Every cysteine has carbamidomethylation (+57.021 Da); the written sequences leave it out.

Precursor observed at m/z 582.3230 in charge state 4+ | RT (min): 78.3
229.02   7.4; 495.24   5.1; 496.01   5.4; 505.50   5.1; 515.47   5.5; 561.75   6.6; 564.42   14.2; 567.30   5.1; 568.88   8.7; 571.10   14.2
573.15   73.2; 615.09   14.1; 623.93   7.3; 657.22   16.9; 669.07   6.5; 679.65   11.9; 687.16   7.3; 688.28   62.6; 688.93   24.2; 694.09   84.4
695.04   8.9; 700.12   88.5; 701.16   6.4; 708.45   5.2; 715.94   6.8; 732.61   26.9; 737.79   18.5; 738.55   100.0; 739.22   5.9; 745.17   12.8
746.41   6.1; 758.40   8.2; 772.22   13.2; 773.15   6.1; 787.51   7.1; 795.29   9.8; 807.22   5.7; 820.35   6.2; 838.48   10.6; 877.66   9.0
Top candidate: LDEDK[+8.0142]QTIEQQIYVNPLK[+8.0142]K[+8.0142]
Match confidence: high, 99%
Modifications: a heavy SILAC label on K5, a heavy SILAC label on K18 and a heavy SILAC label on K19
Calculated mass: 2325.2642 Da
Intensity explained: 47%
Backbone bonds with an ion: 10 of 18
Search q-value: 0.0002
Protein match: Serine-aspartate repeat-containing protein E (sdrE, O86489)
Measured neutral mass: 2325.263 Da
Residues whose order the peaks leave open: D4-Q6, V14-K19
Peak annotations: b2 229.02; y8²⁺ 496.01; y10²⁺ 623.93; y16³⁺ 657.22; b11²⁺ 669.07; y11-H2O²⁺ 679.65; y11²⁺ 688.28; y17³⁺ 700.12; y18³⁺ 738.55; y12²⁺ 745.17; y13²⁺ 795.29; b13²⁺ 807.22; b7 838.48; y7 877.66

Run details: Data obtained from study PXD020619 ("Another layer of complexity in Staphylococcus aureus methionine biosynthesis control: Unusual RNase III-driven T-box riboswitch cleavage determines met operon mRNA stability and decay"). In terms of species, the sample is from Staphylococcus aureus subsp. aureus str. Newman. Protein cleavage by trypsin. Fragmentation used: CID. Expect fragment mass errors of up to 0.5 m/z.